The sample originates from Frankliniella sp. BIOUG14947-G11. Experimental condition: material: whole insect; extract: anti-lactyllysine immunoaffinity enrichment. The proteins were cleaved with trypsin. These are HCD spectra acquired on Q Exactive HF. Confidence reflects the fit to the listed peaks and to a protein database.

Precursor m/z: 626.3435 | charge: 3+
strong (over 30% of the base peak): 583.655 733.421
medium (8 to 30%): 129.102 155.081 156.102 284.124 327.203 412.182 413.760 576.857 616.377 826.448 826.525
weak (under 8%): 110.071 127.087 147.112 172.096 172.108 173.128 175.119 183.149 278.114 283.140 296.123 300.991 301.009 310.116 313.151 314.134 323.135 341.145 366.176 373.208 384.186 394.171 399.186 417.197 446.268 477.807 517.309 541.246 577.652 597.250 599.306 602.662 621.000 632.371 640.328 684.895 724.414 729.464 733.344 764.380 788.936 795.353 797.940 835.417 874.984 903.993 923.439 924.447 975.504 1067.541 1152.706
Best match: AGPGEPSEPTKPIVAK[Lactyl]AR (very likely)
Modifications: lactylation on K16; Chemical formula: C82H137N23O27; Mass error: +1.7 ppm; Explained intensity: 70%; Cleavages seen: 14 of 17; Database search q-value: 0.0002; Observed mass: 1876.009 Da; Residues the ladder does not order: S7-E8, P9-T10, K16-A17
Annotated peaks: y1 at 175.12; y3 at 446.27; y4 at 517.31; y5 at 616.38; y6 at 729.46; y7^2+ at 413.76; y8^2+ at 477.81; y10 at 1152.71; y10^2+ at 576.86; y12^2+ at 684.90; y13^2+ at 733.42; y14^2+ at 797.94; y15^2+ at 826.45; y16^2+ at 874.98; y16^3+ at 583.66; y17^3+ at 602.66; b4 at 283.14; b5 at 412.18; y11-18^2+ at 632.37; y13-18^2+ at 724.41; y14-18^2+ at 788.94; b5-18 at 394.17; a5 at 384.19; internal GP-28 at 127.09; internal GP at 155.08; internal PGE at 284.12; internal EPS-18 at 296.12; internal EPS at 314.13; internal PTK at 327.20; internal GPGE at 341.15; internal PGEPSE at 597.25; internal PSEPTK at 640.33